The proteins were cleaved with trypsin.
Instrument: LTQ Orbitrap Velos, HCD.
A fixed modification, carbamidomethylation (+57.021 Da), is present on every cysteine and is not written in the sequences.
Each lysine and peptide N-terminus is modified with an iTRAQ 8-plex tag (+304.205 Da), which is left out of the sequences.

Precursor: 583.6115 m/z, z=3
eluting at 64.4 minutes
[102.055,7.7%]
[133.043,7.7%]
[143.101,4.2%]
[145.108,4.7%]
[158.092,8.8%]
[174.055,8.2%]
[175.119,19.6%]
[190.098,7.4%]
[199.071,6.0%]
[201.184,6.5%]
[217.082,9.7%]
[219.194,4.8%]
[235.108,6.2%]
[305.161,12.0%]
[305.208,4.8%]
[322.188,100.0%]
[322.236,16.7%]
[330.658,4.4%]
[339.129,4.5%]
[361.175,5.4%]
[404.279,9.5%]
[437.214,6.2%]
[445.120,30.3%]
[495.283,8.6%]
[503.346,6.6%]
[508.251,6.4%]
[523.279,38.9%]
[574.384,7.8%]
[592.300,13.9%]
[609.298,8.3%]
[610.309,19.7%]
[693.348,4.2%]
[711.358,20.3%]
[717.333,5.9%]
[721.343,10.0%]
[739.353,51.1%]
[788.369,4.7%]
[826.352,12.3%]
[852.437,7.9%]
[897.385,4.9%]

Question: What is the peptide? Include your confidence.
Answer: W[Dioxidation]SELAGCTADFR (probable, 90%)

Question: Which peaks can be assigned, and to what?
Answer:
ion	m/z
y1 +R	175.119
y2 +F	322.188
y3 +D	437.214
y4 +A	508.251
y5 +T	609.298
y7 +GC	826.352
y8 +A	897.385
b1 +W[Dioxidation]	523.279
b2 +S	610.309
b3 +E	739.353
b4 +L	852.437
y1-NH3	158.092
b2-H2O	592.300
b3-H2O	721.343
a1	495.283
a3	711.358
SE-H2O internal	199.071
SE internal	217.082
immonium E	102.055
immonium C(cam)	133.043
tag ion	305.208

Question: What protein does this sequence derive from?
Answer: Lman2 protein (Lman2, B0BNG3, Rattus norvegicus), residues 198 to 209.

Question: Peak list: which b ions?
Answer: b1, b2, b3 and b4.

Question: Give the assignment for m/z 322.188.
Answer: Peak at m/z 322.188, assigned y2: the last 2 residues (FR), charge 1+.